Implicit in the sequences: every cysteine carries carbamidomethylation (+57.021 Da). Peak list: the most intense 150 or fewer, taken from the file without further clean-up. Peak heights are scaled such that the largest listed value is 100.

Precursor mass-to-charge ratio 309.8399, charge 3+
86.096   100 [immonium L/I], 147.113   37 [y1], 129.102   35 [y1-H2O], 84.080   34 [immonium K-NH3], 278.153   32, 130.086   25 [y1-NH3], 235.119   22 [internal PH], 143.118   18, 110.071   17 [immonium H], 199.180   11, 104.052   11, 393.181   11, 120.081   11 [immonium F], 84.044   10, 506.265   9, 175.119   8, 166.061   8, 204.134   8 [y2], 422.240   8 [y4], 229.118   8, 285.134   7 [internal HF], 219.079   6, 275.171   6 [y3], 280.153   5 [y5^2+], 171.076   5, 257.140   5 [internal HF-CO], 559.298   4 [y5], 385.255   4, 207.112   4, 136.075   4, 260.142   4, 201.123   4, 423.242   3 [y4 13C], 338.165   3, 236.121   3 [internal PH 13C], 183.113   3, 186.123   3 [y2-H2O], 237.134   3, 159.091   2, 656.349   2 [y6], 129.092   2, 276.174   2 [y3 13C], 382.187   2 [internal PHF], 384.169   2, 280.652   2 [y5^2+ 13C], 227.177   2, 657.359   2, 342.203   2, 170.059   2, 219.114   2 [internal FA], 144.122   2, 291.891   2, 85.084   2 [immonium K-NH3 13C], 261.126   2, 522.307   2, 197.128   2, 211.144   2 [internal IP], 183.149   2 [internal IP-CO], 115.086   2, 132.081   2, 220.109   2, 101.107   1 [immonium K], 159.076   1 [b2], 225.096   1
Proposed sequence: TGIPHFAGK
ID confidence: 0.99
Elemental formula: C43H66N12O11 | Calculated monoisotopic mass: 926.4974 Da | Bond coverage: 7 of 8 | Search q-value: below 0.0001 | Protein's organism: Toxoplasma gondii

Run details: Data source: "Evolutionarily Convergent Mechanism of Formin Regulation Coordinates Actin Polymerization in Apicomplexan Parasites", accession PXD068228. This one is from Toxoplasma gondii ME49. The sample: strain: ME49; extract: in-gel tryptic digest. Proteins were proteolysed with trypsin. The data come from Orbitrap Eclipse.